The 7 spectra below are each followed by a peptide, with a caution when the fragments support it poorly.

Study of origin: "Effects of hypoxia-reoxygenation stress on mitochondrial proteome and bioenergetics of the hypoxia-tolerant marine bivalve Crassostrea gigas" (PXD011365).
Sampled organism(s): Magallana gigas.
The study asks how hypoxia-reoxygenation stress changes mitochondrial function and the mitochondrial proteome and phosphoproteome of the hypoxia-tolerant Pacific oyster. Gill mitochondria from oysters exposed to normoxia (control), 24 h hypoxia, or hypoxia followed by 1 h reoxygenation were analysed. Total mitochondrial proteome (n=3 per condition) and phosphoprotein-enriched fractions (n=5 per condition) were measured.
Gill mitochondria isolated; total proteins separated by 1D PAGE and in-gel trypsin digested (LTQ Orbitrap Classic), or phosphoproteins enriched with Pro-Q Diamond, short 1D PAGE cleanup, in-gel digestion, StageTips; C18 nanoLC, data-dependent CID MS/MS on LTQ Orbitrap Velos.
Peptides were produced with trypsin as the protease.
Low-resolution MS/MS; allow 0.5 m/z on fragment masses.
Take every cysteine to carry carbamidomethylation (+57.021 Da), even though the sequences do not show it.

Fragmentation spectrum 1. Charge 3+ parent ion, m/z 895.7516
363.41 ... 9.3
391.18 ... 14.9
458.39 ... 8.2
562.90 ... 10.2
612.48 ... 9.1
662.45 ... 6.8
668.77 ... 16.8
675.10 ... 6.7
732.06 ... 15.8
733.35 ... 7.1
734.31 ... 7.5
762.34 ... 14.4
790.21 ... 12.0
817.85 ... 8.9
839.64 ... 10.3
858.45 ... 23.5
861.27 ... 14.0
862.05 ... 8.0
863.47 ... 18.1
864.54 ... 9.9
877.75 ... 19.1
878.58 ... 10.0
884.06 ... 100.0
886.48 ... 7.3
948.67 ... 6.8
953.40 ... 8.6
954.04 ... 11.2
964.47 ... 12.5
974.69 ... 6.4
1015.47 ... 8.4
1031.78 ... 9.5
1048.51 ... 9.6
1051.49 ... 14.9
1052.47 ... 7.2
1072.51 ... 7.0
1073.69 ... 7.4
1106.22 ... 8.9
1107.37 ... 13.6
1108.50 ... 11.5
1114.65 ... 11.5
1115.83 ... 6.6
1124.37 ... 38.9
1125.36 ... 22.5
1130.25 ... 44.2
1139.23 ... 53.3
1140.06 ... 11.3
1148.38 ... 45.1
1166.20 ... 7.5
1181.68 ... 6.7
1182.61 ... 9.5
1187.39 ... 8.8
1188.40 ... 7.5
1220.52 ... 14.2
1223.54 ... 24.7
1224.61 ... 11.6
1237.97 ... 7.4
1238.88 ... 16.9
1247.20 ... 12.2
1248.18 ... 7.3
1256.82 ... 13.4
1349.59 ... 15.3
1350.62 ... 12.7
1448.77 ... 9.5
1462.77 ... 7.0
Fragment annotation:
| m/z | ion |
|---|---|
| 391.18 | b4 |
| 612.48 | y11++ |
| 668.77 | y12++ |
| 732.06 | b13++ |
| 733.35 | y13++ |
| 762.34 | y6 |
| 790.21 | y14++ |
| 817.85 | b15++ |
| 861.27 | b16++ |
| 863.47 | y7 |
| 864.54 | y7 13C |
| 953.40 | b18-H2O++ |
| 964.47 | y8 |
| 1051.49 | y9 |
| 1052.47 | y9 13C |
| 1107.37 | b10 |
| 1108.50 | y10 |
| 1139.23 | y20-H2O++ |
| 1148.38 | y20++ |
| 1220.52 | b11 |
| 1223.54 | y11 |
| 1224.61 | y11 13C |
| 1247.20 | b23-H2O++ |
| 1349.59 | b12 |
| 1350.62 | b12 13C |
| 1462.77 | b13 |
Match: YAGVPVDFEELEIN(deam)GSTTDEETLR
Confidence: good
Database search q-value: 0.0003

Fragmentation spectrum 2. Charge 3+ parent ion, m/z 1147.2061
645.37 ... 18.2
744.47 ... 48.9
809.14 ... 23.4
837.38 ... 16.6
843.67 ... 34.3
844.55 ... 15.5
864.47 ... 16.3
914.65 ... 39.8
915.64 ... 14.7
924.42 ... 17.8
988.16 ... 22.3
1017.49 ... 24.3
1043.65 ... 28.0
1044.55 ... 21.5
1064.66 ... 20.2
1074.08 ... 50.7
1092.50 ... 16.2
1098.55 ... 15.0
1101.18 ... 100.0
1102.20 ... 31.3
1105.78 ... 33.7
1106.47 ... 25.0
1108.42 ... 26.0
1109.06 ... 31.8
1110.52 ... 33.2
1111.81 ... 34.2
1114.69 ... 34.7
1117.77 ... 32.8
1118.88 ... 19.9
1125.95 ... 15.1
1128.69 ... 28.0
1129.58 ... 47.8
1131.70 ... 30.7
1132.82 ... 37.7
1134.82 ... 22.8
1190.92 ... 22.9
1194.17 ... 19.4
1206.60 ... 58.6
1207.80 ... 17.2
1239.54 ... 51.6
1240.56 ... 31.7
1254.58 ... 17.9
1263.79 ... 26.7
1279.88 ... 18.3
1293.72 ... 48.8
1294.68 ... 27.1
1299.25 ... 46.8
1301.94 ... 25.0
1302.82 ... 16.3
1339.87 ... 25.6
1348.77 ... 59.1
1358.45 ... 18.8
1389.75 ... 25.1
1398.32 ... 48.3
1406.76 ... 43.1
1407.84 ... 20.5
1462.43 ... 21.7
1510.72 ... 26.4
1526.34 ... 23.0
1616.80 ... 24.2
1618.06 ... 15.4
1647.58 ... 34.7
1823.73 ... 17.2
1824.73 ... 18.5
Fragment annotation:
| m/z | ion |
|---|---|
| 864.47 | b8 |
| 1017.49 | y9-NH3 |
| 1117.77 | b24++ |
| 1125.95 | y23++ |
| 1206.60 | y11 |
| 1462.43 | b15 |
| 1510.72 | b31++ |
| 1647.58 | b34++ |
Match: VGCFALSEPGNGSDAGAASTVATLDGDSWILN(deam)GTK
Confidence: speculative

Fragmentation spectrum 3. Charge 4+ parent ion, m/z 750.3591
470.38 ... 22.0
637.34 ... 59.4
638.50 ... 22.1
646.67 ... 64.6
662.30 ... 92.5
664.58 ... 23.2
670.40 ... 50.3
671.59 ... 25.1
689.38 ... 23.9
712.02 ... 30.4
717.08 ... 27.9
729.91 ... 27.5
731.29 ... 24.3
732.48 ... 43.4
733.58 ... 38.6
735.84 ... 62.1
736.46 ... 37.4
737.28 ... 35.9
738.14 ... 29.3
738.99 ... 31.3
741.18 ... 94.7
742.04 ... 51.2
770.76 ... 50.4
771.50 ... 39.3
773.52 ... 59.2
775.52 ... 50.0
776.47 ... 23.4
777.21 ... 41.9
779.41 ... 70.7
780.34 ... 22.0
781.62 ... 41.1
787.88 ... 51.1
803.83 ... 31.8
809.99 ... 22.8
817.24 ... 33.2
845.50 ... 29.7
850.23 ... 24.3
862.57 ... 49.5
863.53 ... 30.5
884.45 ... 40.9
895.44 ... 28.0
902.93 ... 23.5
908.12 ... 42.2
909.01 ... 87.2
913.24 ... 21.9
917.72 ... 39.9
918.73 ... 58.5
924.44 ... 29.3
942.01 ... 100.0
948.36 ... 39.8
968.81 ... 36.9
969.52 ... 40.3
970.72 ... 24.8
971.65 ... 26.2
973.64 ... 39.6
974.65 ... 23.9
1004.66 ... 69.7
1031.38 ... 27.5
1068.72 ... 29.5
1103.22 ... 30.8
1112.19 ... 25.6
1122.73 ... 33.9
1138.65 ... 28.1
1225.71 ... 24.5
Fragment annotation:
| m/z | ion |
|---|---|
| 662.30 | y5 |
| 670.40 | b6 |
| 671.59 | b6 13C |
| 775.52 | y6 |
| 776.47 | y6 13C |
| 809.99 | y21+++ |
| 845.50 | y7-NH3 |
| 862.57 | y7 |
| 863.53 | y7 13C |
| 924.44 | b16-H2O++ or y24+++ |
| 1004.66 | b18++ |
| 1068.72 | b19++ |
| 1112.19 | b20++ |
Match: LIACLVPTQDEDVHCNAAQSLCDIVR picked at isotope +1
Confidence: tentative
Lower-ranked matches: LIACLVPTQDEDVHCN(deam)AAQSLCDIVR (speculative); LIACLVPTQ(deam)DEDVHCNAAQSLCDIVR (speculative)
Either deamidation, or the instrument picked a heavier isotope.

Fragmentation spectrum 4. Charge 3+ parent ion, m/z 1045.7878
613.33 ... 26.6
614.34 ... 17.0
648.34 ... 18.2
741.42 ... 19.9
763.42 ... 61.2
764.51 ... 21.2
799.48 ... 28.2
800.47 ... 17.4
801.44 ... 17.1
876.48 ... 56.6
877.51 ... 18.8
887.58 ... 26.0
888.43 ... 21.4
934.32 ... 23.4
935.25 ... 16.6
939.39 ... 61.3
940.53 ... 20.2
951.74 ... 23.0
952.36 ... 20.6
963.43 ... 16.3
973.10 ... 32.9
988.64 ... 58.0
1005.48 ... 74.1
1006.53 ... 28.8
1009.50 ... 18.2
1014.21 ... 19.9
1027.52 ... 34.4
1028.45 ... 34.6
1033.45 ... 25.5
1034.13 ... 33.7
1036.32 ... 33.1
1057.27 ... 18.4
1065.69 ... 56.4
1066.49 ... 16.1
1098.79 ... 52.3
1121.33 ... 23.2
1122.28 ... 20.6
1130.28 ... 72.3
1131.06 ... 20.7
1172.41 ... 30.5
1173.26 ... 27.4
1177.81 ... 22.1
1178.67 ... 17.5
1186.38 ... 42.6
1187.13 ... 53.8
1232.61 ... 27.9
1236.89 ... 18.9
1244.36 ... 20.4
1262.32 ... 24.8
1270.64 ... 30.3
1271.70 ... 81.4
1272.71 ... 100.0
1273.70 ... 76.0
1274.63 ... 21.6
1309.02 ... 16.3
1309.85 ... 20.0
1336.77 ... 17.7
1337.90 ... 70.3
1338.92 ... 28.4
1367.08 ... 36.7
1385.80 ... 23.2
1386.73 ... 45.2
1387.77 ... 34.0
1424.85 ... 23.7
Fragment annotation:
| m/z | ion |
|---|---|
| 613.33 | b5 |
| 648.34 | y5 |
| 763.42 | y6 |
| 764.51 | y6 13C |
| 876.48 | y7 |
| 877.51 | y7 13C |
| 939.39 | b8 |
| 940.53 | b8 13C |
| 952.36 | b16++ |
| 1005.48 | y8 |
| 1006.53 | y8 13C |
| 1009.50 | b17++ |
| 1036.32 | b9 |
| 1098.79 | y18++ |
| 1130.28 | b19++ |
| 1187.13 | b20++ |
| 1232.61 | y10 |
| 1262.32 | y21++ |
| 1367.08 | b23++ |
| 1424.85 | b24++ |
Match: HVNFDPNDPN(deam)MESEFENLELDNMDLR
Confidence: tentative
Lower-ranked matches: HVNFDPNDPNMESEFENLELDNMDLR picked at isotope +1 (speculative); HVNFDPN(deam)DPNMESEFENLELDNMDLR (speculative); HVN(deam)FDPNDPNMESEFENLELDNMDLR (speculative)
Either deamidation, or the instrument picked a heavier isotope.

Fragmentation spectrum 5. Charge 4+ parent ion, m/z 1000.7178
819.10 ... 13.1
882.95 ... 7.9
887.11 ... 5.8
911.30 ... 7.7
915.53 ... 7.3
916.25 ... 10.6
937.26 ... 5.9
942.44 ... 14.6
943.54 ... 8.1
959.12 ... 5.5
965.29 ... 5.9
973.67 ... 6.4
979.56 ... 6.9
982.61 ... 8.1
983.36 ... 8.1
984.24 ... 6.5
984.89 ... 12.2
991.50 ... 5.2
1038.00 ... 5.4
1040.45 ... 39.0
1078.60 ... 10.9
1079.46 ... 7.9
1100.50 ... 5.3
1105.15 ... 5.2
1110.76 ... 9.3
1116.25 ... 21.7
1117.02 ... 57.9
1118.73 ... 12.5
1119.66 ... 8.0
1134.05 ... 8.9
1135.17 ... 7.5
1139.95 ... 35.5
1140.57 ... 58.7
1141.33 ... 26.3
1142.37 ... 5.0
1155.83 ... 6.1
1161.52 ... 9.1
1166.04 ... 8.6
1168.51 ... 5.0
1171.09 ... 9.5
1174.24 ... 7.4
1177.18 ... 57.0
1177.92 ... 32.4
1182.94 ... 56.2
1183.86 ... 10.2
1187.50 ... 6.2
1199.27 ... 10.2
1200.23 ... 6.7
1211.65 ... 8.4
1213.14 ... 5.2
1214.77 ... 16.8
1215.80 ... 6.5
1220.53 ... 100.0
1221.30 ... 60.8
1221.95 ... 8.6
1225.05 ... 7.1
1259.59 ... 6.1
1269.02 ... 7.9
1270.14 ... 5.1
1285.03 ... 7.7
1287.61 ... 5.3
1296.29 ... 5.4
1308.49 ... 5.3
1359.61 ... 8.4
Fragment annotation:
| m/z | ion |
|---|---|
| 819.10 | y15++ |
| 942.44 | y9 |
| 943.54 | y9 13C |
| 983.36 | y26+++ |
| 1040.45 | y28+++ |
| 1078.60 | y29+++ |
| 1110.76 | y20++ |
| 1140.57 | y31+++ |
| 1182.94 | b22++ or y32+++ |
| 1211.65 | y22++ |
| 1220.53 | y11 |
Match: LGGILQANDGNCHLDSN(deam)GM(ox)YTDSSNKDYPSLSQIAVK
Confidence: tentative
Lower-ranked matches: LGGILQANDGNCHLDSNGM(ox)YTDSSNKDYPSLSQIAVK picked at isotope +1 (speculative)

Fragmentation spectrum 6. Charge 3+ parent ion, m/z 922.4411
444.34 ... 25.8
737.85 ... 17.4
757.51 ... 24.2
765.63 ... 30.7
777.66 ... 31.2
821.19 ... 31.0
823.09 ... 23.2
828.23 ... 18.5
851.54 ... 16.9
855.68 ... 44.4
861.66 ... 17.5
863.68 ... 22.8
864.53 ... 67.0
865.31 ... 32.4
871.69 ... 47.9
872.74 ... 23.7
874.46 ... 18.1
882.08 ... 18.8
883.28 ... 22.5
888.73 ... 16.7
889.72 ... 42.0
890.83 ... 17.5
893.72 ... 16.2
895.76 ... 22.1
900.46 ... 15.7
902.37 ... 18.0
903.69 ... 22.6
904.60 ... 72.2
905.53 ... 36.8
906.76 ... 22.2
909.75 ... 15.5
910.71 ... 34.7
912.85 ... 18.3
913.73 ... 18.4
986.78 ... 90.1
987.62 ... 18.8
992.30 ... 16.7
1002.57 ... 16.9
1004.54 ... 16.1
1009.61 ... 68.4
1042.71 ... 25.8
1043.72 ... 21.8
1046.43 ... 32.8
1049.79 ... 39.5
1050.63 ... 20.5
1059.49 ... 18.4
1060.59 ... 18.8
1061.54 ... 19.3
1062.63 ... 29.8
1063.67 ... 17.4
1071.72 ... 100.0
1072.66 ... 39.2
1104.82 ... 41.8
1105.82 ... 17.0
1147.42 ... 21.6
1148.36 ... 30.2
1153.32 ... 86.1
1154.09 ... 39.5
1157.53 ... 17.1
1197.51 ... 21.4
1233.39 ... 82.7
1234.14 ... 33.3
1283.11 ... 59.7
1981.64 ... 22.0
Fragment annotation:
| m/z | ion |
|---|---|
| 444.34 | y4 |
| 757.51 | y7 |
| 777.66 | y14++ |
| 821.19 | y15++ |
| 855.68 | y23+++ |
| 871.69 | y16++ |
| 904.60 | y8 |
| 905.53 | y8 13C |
| 986.78 | y18++ |
| 1004.54 | b18++ |
| 1062.63 | y20-H2O++ |
| 1071.72 | y20++ |
| 1153.32 | y21++ |
| 1233.39 | y22++ |
Match: VTVCYGLTETSPVTHQSFPTDPAEK picked at isotope +1
Confidence: tentative
Lower-ranked matches: VTVCYGLTETSPVTHQ(deam)SFPTDPAEK (tentative)
Either deamidation, or the instrument picked a heavier isotope.

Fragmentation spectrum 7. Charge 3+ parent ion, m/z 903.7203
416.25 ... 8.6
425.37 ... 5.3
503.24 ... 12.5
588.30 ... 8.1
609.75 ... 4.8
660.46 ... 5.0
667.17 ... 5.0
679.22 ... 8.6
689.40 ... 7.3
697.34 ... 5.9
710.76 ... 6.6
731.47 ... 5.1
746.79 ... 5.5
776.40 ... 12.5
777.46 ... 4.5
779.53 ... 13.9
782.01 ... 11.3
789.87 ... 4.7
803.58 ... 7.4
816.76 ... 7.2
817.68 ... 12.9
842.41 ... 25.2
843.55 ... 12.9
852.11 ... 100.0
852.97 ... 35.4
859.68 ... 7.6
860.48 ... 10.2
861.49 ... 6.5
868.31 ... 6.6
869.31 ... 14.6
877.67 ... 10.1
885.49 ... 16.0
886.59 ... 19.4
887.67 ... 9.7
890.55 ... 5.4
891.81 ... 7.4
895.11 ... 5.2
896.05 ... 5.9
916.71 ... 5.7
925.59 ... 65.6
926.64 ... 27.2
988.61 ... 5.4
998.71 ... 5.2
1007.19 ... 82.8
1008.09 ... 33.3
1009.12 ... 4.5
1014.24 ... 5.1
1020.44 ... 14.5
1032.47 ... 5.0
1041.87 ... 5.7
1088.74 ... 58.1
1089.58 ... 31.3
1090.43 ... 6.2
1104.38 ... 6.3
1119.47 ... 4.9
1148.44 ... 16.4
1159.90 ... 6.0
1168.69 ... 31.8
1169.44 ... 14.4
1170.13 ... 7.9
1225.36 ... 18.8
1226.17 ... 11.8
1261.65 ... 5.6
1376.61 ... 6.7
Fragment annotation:
| m/z | ion |
|---|---|
| 609.75 | y11++ |
| 679.22 | b5-H2O |
| 689.40 | b11++ |
| 697.34 | b5 |
| 731.47 | y7 |
| 779.53 | y20+++ |
| 842.41 | b6-H2O or y8-NH3 |
| 852.11 | y16++ |
| 860.48 | b6 |
| 925.59 | y17++ |
| 988.61 | y9 |
| 1007.19 | y18++ |
| 1088.74 | y19++ |
| 1104.38 | b8 |
| 1168.69 | y20++ |
| 1225.36 | y21++ |
Match: EMLCYYFPDASNN(deam)DEKSPVSEGR
Confidence: tentative
Lower-ranked matches: EMLCYYFPDASN(deam)NDEKSPVSEGR (tentative)
Too few site-determining ions to place the modification firmly.